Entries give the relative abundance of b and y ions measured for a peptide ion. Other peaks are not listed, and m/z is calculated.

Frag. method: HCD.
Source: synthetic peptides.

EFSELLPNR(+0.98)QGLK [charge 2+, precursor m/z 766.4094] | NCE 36
{1255.700, 15.0} [y11]
{1168.668, 6.0} [y10]
{1039.626, 19.0} [y9]
{926.542, 33.0} [y8]
{813.458, 100.0} [y7]
{716.405, 3.0} [y6]
{606.277, 2.0} [b5]
{602.362, 3.0} [y5]
{493.193, 8.0} [b4]
{463.775, 5.0} [y8²⁺]
{445.277, 3.0} [y4]
{407.233, 2.0} [y7²⁺]
{364.150, 6.0} [b3]
{317.218, 3.0} [y3]
{277.118, 15.0} [b2]
{147.113, 15.0} [y1]

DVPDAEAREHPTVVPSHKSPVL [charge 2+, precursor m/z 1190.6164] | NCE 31
{1516.739, 13.0} [b14]
{1417.671, 7.0} [b13]
{1397.790, 2.0} [y13]
{1260.731, 14.0} [y12]
{1133.103, 51.0} [y21²⁺]
{1125.069, 34.0} [b21²⁺]
{1120.502, 29.0} [b10]
{1083.569, 32.0} [y20²⁺]
{1075.535, 6.0} [b20²⁺]
{1062.631, 3.0} [y10]
{1027.009, 40.0} [b19²⁺]
{983.492, 100.0} [b18²⁺]
{977.529, 41.0} [y18²⁺]
{963.562, 17.0} [y9]
{942.010, 2.0} [y17²⁺]
{919.445, 15.0} [b17²⁺]
{877.489, 13.0} [y16²⁺]
{864.494, 69.0} [y8]
{854.400, 4.0} [b8]
{850.916, 2.0} [b16²⁺]
{767.441, 3.0} [y7]
{758.873, 6.0} [b14²⁺]
{709.339, 2.0} [b13²⁺]
{680.409, 8.0} [y6]
{659.805, 1.0} [b12²⁺]
{543.350, 21.0} [y5]
{415.255, 11.0} [y4]
{328.223, 9.0} [y3]

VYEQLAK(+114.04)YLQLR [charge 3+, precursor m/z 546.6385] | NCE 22
{1118.668, 2.0} [y8]
{1109.563, 3.0} [b8]
{1005.584, 5.0} [y7]
{946.499, 5.0} [b7]
{934.547, 7.0} [y6]
{769.920, 61.0} [y11²⁺]
{704.361, 13.0} [b6]
{692.409, 37.0} [y5]
{688.388, 100.0} [y10²⁺]
{675.856, 2.0} [b10²⁺]
{633.324, 9.0} [b5]
{623.867, 13.0} [y9²⁺]
{611.827, 4.0} [b9²⁺]
{559.838, 13.0} [y8²⁺]
{555.285, 2.0} [b8²⁺]
{529.346, 23.0} [y4]
{520.240, 5.0} [b4]
{503.296, 17.0} [y7²⁺]
{473.753, 6.0} [b7²⁺]
{467.777, 20.0} [y6²⁺]
{416.262, 26.0} [y3]
{392.182, 5.0} [b3]
{346.708, 3.0} [y5²⁺]
{288.203, 8.0} [y2]
{265.176, 2.0} [y4²⁺]
{263.139, 30.0} [b2]
{175.119, 4.0} [y1]

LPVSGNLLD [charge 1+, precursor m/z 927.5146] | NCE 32
{814.430, 22.0} [y8]
{794.477, 13.0} [b8]
{681.393, 70.0} [b7]
{618.309, 5.0} [y6]
{568.309, 100.0} [b6]
{454.266, 10.0} [b5]
{397.245, 20.0} [b4]
{360.213, 3.0} [y3]
{310.213, 17.0} [b3]
{247.129, 4.0} [y2]
{211.144, 36.0} [b2]

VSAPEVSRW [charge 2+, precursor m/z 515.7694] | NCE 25
{931.463, 14.0} [y8]
{844.431, 14.0} [y7]
{826.442, 1.0} [b8]
{773.394, 58.0} [y6]
{676.341, 7.0} [y5]
{547.299, 7.0} [y4]
{466.235, 2.0} [y8²⁺]
{448.230, 5.0} [y3]
{422.719, 34.0} [y7²⁺]
{387.201, 100.0} [y6²⁺]
{258.145, 2.0} [b3]
{205.097, 1.0} [y1]
{187.108, 8.0} [b2]

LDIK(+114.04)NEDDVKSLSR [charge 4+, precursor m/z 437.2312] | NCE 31
{1162.570, 3.0} [y10]
{1048.527, 3.0} [y9]
{919.484, 9.0} [y8]
{804.457, 8.0} [y7]
{702.857, 27.0} [y11²⁺]
{689.430, 10.0} [y6]
{590.362, 40.0} [y5]
{584.340, 4.0} [b4]
{581.789, 52.0} [y10²⁺]
{544.944, 5.0} [y13³⁺]
{524.767, 21.0} [y9²⁺]
{506.602, 10.0} [y12³⁺]
{468.907, 7.0} [y11³⁺]
{462.267, 100.0} [y4]
{460.246, 31.0} [y8²⁺]
{402.732, 13.0} [y7²⁺]
{375.235, 12.0} [y3]
{345.219, 46.0} [y6²⁺]
{342.202, 3.0} [b3]
{295.685, 20.0} [y5²⁺]
{292.674, 3.0} [b4²⁺]
{262.151, 13.0} [y2]
{229.118, 24.0} [b2]
{175.119, 7.0} [y1]

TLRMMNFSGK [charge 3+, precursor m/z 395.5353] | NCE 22
{894.432, 1.0} [b7]
{747.364, 21.0} [b6]
{683.318, 5.0} [y6]
{633.321, 15.0} [b5]
{552.278, 32.0} [y5]
{542.276, 66.0} [y9²⁺]
{502.281, 15.0} [b4]
{485.733, 100.0} [y8²⁺]
{447.720, 2.0} [b7²⁺]
{438.235, 41.0} [y4]
{374.186, 9.0} [b6²⁺]
{371.240, 10.0} [b3]
{317.164, 2.0} [b5²⁺]
{291.166, 41.0} [y3]
{276.642, 2.0} [y5²⁺]
{251.644, 7.0} [b4²⁺]
{219.621, 8.0} [y4²⁺]
{215.139, 8.0} [b2]
{204.134, 14.0} [y2]
{186.124, 7.0} [b3²⁺]
{147.113, 8.0} [y1]